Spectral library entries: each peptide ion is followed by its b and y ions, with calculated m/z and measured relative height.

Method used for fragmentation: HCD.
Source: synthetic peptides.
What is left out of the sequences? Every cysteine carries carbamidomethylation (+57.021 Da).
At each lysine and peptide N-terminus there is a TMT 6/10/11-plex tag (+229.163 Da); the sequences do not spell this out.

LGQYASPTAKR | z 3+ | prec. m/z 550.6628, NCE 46
BEGIN PEAKS
175.119 / 999 = y1
302.211 / 20 = y3^2
343.254 / 250 = b1
400.276 / 260 = b2
444.777 / 40 = y6^2
480.295 / 50 = y7^2
528.334 / 999 = b3
532.377 / 30 = y2
561.827 / 60 = y8^2
603.414 / 30 = y3
654.367 / 150 = y10^2
691.398 / 470 = b4
704.462 / 50 = y4
738.435 / 40 = b10^2
762.435 / 200 = b5
801.514 / 190 = y5
849.467 / 100 = b6
888.546 / 140 = y6
946.520 / 50 = b7
959.584 / 80 = y7
1122.647 / 60 = y8
1307.727 / 40 = y10
END PEAKS

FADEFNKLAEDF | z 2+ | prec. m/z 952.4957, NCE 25
BEGIN PEAKS
377.239 / 60 = b1
448.276 / 50 = b2
563.303 / 250 = b3
655.861 / 100 = b7^2
692.345 / 40 = b4
712.403 / 240 = b8^2
747.922 / 200 = b9^2
812.443 / 360 = b10^2
839.414 / 30 = b5
869.956 / 999 = b11^2
1065.578 / 40 = y7
1212.646 / 40 = y8
1341.689 / 180 = y9
1456.716 / 40 = y10
1527.753 / 50 = y11
END PEAKS

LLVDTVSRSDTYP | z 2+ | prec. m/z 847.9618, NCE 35
BEGIN PEAKS
116.071 / 170 = y1
279.134 / 90 = y2
343.254 / 649 = b1
456.338 / 450 = b2
555.407 / 210 = b3
557.345 / 110 = b8^2
600.861 / 30 = b9^2
658.375 / 999 = b10^2
670.434 / 490 = b4
708.898 / 250 = b11^2
738.342 / 20 = y6
771.481 / 170 = b5
790.430 / 360 = b12^2
825.374 / 50 = y7
870.550 / 160 = b6
924.442 / 40 = y8
957.582 / 70 = b7
1025.490 / 400 = y9
1140.517 / 170 = y10
1239.585 / 190 = y11
1315.742 / 20 = b10
1352.669 / 220 = y12
END PEAKS

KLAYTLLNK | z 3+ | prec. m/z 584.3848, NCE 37
BEGIN PEAKS
294.218 / 160 = b1^2
350.760 / 280 = b2^2
376.276 / 330 = y1
386.278 / 739 = b3^2
467.810 / 619 = b4^2
490.319 / 769 = y2
518.334 / 999 = b5^2
574.876 / 669 = b6^2
587.428 / 90 = b1
603.403 / 689 = y3
631.418 / 260 = b7^2
688.439 / 90 = b8^2
700.512 / 50 = b2
716.487 / 260 = y4
771.549 / 100 = b3
817.534 / 240 = y5
934.613 / 70 = b4
980.598 / 140 = y6
1035.660 / 90 = b5
1051.635 / 80 = y7
1148.744 / 70 = b6
1164.719 / 50 = y8
1261.828 / 30 = b7
1375.871 / 20 = b8
END PEAKS

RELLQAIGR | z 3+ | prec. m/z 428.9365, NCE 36
BEGIN PEAKS
173.116 / 10 = y3^2
175.119 / 385 = y1
193.639 / 166 = b1^2
232.140 / 260 = y2
258.161 / 375 = b2^2
314.703 / 166 = b3^2
329.206 / 21 = y6^2
345.224 / 323 = y3
371.245 / 187 = b4^2
386.271 / 31 = b1
416.262 / 853 = y4
435.274 / 999 = b5^2
470.793 / 552 = b6^2
515.314 / 52 = b2
544.320 / 677 = y5
555.845 / 156 = b8^2
628.398 / 73 = b3
657.404 / 239 = y6
741.482 / 94 = b4
770.488 / 135 = y7
869.541 / 94 = b5
899.531 / 104 = y8
940.578 / 94 = b6
END PEAKS

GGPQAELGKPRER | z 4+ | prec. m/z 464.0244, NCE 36
BEGIN PEAKS
175.119 / 812 = y1
279.161 / 94 = y4^2
287.192 / 62 = b1
344.213 / 999 = b2
362.231 / 562 = y7^3
405.245 / 62 = y8^3
428.924 / 62 = y9^3
441.266 / 31 = b3
460.263 / 250 = y3
486.301 / 156 = y6^2
517.312 / 31 = b11^3
522.969 / 94 = y12^3
542.843 / 281 = y7^2
557.315 / 62 = y4
560.326 / 187 = b12^3
569.324 / 312 = b4
607.364 / 250 = y8^2
640.362 / 187 = b5
642.883 / 343 = y9^2
648.887 / 31 = b9^2
706.912 / 62 = y10^2
769.404 / 187 = b6
END PEAKS

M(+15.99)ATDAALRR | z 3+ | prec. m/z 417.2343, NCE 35
BEGIN PEAKS
175.119 / 420 = y1
222.656 / 20 = y3^2
258.174 / 60 = y4^2
293.693 / 999 = y5^2
331.220 / 10 = y2
351.206 / 100 = y6^2
377.206 / 40 = b1
401.730 / 40 = y7^2
437.249 / 220 = y8^2
444.304 / 30 = y3
448.243 / 20 = b2
586.378 / 30 = y5
664.317 / 50 = b4
735.354 / 10 = b5
873.490 / 20 = y8
END PEAKS

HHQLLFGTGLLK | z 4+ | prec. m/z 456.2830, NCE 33
BEGIN PEAKS
245.184 / 70 = y2^2
252.648 / 10 = b2^2
316.677 / 470 = b3^2
367.229 / 60 = b1
373.219 / 779 = b4^2
376.276 / 999 = y1
429.761 / 490 = b5^2
489.360 / 629 = y2
503.295 / 150 = b6^2
504.288 / 110 = b2
531.806 / 110 = b7^2
582.330 / 20 = b8^2
602.444 / 30 = y3
610.841 / 100 = b9^2
632.347 / 60 = b3
659.465 / 20 = y4
745.431 / 60 = b4
858.515 / 70 = b5
1005.583 / 10 = b6
END PEAKS

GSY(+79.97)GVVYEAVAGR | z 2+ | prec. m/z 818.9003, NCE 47
BEGIN PEAKS
175.119 / 999 = y1
232.140 / 250 = y2
287.192 / 390 = b1
303.178 / 290 = y3
374.224 / 250 = b2
402.246 / 180 = y4
473.283 / 480 = y5
602.326 / 100 = y6
617.253 / 120 = b3
674.275 / 529 = b4
765.389 / 160 = y7
773.343 / 779 = b5
864.457 / 70 = y8
872.412 / 430 = b6
1035.475 / 70 = b7
1164.518 / 60 = b8
END PEAKS

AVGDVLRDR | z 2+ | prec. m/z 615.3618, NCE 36
BEGIN PEAKS
175.119 / 999 = y1
290.146 / 80 = y2
301.207 / 180 = b1
400.276 / 110 = b2
457.297 / 50 = b3
470.793 / 80 = b7^2
528.306 / 639 = b8^2
559.331 / 30 = y4
572.324 / 559 = b4
658.399 / 130 = y5
671.393 / 110 = b5
773.426 / 30 = y6
784.477 / 70 = b6
830.448 / 30 = y7
929.516 / 40 = y8
940.578 / 70 = b7
1055.605 / 699 = b8
END PEAKS